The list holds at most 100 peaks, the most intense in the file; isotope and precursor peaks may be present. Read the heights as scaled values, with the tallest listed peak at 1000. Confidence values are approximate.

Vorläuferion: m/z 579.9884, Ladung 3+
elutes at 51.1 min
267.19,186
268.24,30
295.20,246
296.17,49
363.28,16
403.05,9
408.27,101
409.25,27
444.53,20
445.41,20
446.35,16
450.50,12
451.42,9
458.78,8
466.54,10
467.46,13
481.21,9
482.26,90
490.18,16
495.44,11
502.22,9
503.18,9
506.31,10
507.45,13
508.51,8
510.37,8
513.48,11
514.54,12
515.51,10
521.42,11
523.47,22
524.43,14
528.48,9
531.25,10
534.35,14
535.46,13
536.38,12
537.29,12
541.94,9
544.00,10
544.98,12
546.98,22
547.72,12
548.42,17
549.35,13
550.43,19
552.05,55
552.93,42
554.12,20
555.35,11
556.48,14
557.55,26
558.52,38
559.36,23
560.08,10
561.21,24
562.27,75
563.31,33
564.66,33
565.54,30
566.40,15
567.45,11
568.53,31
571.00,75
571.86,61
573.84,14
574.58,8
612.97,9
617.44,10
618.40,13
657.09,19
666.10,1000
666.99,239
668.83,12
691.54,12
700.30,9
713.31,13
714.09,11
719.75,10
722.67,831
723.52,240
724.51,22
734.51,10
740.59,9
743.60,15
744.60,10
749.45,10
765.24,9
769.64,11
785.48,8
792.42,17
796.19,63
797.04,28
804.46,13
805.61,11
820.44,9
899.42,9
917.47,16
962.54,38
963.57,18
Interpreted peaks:
m/z 666.10: y11^2+
m/z 722.67: y12^2+ +L
m/z 482.26: y12^3+
m/z 295.20: b2 +FF
m/z 408.27: b3 +L
m/z 267.19: a2
m/z 409.25: b3 isotope
Peptide: FFLPQTLSWAPRFK
Match confidence: high
Other candidates: none in contention
PTMs: none
Theoretical neutral mass: 1736.9402 Da
Precursor mass error: +1.8 ppm
Bonds covered: 2 of 13
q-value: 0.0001
Neutral mass: 1736.943 Da
Residues whose order the peaks leave open: P4-K14

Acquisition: Recorded for this sample: run type: standard; material: synthetic tryptic peptide pool. Which instrument and fragmentation? Orbitrap Fusion ETD and CID. MS2 resolution: low (0.5 m/z tolerance). Origin: chemical peptide synthesis.